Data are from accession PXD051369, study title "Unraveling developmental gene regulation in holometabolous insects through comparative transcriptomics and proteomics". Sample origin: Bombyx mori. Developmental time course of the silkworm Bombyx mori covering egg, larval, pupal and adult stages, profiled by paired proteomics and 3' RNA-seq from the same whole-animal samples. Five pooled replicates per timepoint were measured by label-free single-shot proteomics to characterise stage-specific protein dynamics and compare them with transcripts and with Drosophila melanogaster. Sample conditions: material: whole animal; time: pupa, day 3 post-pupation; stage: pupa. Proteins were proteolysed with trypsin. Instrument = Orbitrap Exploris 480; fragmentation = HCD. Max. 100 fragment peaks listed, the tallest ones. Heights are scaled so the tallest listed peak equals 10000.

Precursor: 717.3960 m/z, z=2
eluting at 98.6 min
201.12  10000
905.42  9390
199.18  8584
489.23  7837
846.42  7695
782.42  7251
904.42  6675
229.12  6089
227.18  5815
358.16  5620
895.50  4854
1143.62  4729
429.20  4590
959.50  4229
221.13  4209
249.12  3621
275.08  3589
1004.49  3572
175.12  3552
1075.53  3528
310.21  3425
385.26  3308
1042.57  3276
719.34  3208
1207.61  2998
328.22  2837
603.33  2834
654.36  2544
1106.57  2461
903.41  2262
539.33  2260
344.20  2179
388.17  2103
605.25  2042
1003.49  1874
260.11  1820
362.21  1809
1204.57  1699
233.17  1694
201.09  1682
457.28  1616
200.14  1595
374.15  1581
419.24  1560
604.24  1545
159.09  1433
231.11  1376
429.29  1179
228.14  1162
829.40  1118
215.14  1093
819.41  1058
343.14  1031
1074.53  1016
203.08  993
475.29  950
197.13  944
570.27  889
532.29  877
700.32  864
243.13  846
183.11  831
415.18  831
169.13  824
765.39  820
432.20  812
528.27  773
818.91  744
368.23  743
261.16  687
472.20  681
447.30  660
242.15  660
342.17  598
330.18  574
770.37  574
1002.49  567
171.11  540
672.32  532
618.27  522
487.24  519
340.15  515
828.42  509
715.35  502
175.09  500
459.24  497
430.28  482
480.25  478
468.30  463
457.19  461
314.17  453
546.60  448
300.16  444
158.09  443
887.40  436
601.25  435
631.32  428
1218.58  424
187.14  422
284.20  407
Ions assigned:
175.12,y1+
385.26,y3+
532.29,y4+
603.33,y5+
846.42,y7+
959.50,y8+
480.25,y8++
1106.57,y9+
1207.61,y10+
227.18,b2+
328.22,b3+
475.29,b4+
158.09,y1-NH3+
368.23,y3-NH3+
468.30,y4-CH4SO+
539.33,y5-CH4SO+
654.36,y6-CH4SO+
782.42,y7-CH4SO+
829.40,y7-NH3+
895.50,y8-CH4SO+
1042.57,y9-CH4SO+
1143.62,y10-CH4SO+
310.21,b3-H2O+
457.28,b4-H2O+
199.18,a2+
447.30,a4+
344.20,int. LTF-H2O
362.21,int. LTF
Putative peptide: LLTFIQDAM[Oxidation]PLR
How sure: very high, 99%
PTMs: oxidation on M9 | Formula: C65H108N16O18S | Intensity explained: 40% | Bonds covered: 8 of 11 | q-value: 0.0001 | Organism: Bombyx mori | Precursor neutral mass: 1432.777 Da
Likely co-fragmented peptide: DLEAVWLDGPC[Carbamidomethyl]R (2+), giving b2+ 229.12, b3+ 358.16, b4+ 429.20, y3+ 432.20, y4+ 489.23, b5+ 528.27, y7+ 903.41, y8+ 1002.49